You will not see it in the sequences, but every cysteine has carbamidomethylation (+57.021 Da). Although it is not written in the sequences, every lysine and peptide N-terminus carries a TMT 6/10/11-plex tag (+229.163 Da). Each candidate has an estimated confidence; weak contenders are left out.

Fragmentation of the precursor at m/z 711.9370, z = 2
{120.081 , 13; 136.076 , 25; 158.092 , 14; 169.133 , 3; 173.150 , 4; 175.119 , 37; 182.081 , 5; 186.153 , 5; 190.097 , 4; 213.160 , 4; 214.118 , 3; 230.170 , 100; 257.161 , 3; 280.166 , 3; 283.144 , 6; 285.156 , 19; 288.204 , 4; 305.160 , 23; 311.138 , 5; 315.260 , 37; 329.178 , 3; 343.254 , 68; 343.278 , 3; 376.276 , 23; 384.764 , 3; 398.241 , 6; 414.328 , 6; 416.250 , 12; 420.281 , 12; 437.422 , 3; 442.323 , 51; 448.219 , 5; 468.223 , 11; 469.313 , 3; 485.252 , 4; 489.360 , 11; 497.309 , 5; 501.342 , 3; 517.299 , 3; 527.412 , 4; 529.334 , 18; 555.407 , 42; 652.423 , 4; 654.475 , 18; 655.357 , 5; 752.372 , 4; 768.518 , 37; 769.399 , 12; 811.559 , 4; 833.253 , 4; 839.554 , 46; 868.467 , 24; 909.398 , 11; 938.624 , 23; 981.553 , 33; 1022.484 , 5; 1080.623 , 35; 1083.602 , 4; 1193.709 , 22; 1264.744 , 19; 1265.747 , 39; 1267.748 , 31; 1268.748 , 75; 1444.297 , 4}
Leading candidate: LVLVNAVYFR, very high, 99%
Mods: only the fixed ones | Elemental formula: C66[13C]4H112N15[15N]O15 | Mass error: -0.2 ppm | Backbone bonds with an ion: 8 of 9 | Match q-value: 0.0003 | Species: Homo sapiens | Neutral mass: 1421.859 Da
Identified fragments: 120.081 immonium F | 136.076 immonium Y | 158.092 y1-NH3 | 175.119 y1 | 213.160 internal VL | 214.118 internal VN | 230.170 tag ion | 283.144 internal YF-CO | 285.156 internal VNA | 305.160 y2-NH3 | 311.138 internal YF | 315.260 a1 | 343.254 b1 | 398.241 internal LVNA | 414.328 a2 | 442.323 b2 | 448.219 internal NAVY | 468.223 y3-NH3 | 485.252 y3 | 527.412 a3 | 555.407 b3 | 654.475 b4 | 655.357 y5 | 752.372 y6-NH3 | 768.518 b5 | 769.399 y6 | 811.559 a6 | 839.554 b6 | 868.467 y7 | 938.624 b7 | 981.553 y8 | 1080.623 y9

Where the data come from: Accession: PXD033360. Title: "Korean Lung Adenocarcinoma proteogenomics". Sample organism: Homo sapiens. Recorded for this sample: material: lung tissue; clinical group: never-smoker lung adenocarcinoma without EGFR or ALK alteration; extract: tryptic peptides, high-pH reversed-phase fraction, global proteome; fraction: 12. Digestion: trypsin. MS2 spectra: HCD, acquired on Q Exactive.